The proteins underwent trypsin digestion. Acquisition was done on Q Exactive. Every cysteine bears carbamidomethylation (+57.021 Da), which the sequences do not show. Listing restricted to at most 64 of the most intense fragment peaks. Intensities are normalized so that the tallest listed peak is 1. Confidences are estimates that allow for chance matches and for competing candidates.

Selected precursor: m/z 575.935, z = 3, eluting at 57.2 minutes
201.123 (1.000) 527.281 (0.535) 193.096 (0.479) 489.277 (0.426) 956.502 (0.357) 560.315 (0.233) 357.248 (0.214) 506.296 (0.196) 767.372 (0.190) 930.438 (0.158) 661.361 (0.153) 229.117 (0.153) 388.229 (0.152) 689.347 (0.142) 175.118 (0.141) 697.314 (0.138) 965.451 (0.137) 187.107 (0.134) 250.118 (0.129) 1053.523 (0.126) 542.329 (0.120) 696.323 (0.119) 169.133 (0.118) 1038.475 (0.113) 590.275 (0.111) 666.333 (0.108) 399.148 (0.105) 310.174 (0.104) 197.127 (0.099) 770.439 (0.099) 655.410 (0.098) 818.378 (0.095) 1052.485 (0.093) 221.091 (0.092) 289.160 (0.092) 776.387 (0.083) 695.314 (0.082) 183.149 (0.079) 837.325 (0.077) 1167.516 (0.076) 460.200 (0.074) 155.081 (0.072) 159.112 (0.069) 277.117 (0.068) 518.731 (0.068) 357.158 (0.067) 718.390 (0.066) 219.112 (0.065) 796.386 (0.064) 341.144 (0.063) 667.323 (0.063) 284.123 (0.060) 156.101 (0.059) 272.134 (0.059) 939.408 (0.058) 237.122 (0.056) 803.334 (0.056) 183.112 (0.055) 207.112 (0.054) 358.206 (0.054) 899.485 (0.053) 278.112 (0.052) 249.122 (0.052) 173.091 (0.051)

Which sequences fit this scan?
DIDSKEDFDTATVNR [confident, 99%]

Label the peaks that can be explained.
175.118 y1+, 201.123 a2+, 229.117 b2+, 272.134 y2-NH3+, 289.160 y2+, 388.229 y3+, 460.200 internal DSKE, 489.277 y4+, 560.315 y5+, 661.361 y6+, 776.387 y7+, 803.334 b7+, 1038.475 y9+, 1167.516 y10+

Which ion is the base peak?
The peak at m/z 201.123 is assigned to a2+, which represents the first 2 residues (DI), charge 1+, minus CO.